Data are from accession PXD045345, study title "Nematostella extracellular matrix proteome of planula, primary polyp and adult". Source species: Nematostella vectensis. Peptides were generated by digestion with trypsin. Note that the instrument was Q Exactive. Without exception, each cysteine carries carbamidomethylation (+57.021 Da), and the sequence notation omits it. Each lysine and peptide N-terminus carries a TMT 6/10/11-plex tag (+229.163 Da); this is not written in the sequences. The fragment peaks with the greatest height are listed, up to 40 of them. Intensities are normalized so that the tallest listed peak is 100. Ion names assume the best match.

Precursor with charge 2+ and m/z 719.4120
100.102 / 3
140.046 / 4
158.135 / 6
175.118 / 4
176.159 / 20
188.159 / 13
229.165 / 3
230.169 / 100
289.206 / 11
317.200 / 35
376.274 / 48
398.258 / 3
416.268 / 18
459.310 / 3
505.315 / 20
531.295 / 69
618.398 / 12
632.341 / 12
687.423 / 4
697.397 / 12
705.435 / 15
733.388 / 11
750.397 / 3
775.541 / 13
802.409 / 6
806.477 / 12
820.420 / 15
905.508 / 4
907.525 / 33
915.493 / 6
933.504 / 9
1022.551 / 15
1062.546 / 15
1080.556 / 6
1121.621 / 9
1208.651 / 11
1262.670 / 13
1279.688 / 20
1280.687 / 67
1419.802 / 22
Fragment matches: 376.274 (y1 +K) | 505.315 (y2 +E) | 618.398 (y3 +L) | 705.435 (y4 +S) | 806.477 (y5 +T) | 907.525 (y6 +T) | 1022.551 (y7 +D) | 1121.621 (y8 +V) | 317.200 (b1 +S) | 416.268 (b2 +V) | 531.295 (b3 +D) | 632.341 (b4 +T) | 733.388 (b5 +T) | 820.420 (b6 +S) | 933.504 (b7 +L) | 1062.546 (b8 +E) | 687.423 (y4-H2O) | 398.258 (b2-H2O) | 802.409 (b6-H2O) | 915.493 (b7-H2O) | 289.206 (a1) | 905.508 (a7) | 230.169 (intact tag)
Leading candidate: SVDTTSLEK (99%)
Chemical formula: C56[13C]8H110N12[15N]2O22; Calculated mass: 1436.8128 Da; Mass error: -2.3 ppm; Bond coverage: 8 of 8; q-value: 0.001; Source protein: VWFA domain-containing protein (NEMVEDRAFT_v1g207953, A7S7E3); Position in protein: 8295-8303; Taxon: Nematostella vectensis; Observed mass: 1436.809 Da